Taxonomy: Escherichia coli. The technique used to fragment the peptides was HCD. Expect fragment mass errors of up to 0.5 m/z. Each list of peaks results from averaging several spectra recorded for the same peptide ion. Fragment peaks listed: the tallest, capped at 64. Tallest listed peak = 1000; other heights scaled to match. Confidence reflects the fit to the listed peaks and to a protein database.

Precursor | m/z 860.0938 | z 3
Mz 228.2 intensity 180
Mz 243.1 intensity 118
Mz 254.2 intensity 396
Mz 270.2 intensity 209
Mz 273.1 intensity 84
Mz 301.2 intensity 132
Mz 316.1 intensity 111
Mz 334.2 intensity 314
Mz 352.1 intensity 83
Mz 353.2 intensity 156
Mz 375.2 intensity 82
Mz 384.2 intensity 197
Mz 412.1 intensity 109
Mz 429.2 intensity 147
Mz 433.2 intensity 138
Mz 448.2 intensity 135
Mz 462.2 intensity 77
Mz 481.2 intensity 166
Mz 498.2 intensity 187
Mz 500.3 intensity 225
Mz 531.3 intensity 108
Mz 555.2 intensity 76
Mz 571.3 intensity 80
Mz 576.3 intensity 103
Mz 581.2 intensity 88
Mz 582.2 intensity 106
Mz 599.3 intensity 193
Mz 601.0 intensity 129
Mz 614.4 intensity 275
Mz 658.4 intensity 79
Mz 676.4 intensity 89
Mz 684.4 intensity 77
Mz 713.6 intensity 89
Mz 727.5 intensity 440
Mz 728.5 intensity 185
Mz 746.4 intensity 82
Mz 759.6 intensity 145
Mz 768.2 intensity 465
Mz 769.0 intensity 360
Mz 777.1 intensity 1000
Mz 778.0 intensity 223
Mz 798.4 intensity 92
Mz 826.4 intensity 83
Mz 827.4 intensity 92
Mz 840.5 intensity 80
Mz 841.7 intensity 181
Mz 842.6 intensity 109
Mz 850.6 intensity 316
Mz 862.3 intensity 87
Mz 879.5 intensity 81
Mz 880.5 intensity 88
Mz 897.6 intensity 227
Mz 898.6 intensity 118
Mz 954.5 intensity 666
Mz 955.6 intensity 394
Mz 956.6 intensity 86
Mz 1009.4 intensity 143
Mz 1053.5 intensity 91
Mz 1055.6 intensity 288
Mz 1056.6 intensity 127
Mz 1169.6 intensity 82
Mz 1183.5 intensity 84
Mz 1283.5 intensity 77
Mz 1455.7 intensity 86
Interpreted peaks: 334.2: b3-18, 352.1: b3, 433.2: b4-18, 727.5: y6, 777.1: y15^2, 840.5: y7, 841.7: b15^2 or y16-18^2, 850.6: y16^2, 862.3: b7-17, 879.5: b7, 880.5: y8-17, 897.6: y8, 898.6: y8 isotope, 954.5: y9, 955.6: y9 isotope, 1009.4: b8-17, 1055.6: y10, 1056.6: y10 isotope, 1169.6: y11, 1283.5: y12, 1455.7: y14
Shortlist:
- YSTVQNWFPGDNNTGGIL[Label:13C(6)]NFVTK (99%)
PTMs: a heavy SILAC label on L18; Elemental formula: C111[13C]6H170N30O36; Intensity explained: 44%; Protein match: Iron-sulfur cluster assembly protein SufB (sufB, P77522); Position in protein: 281-303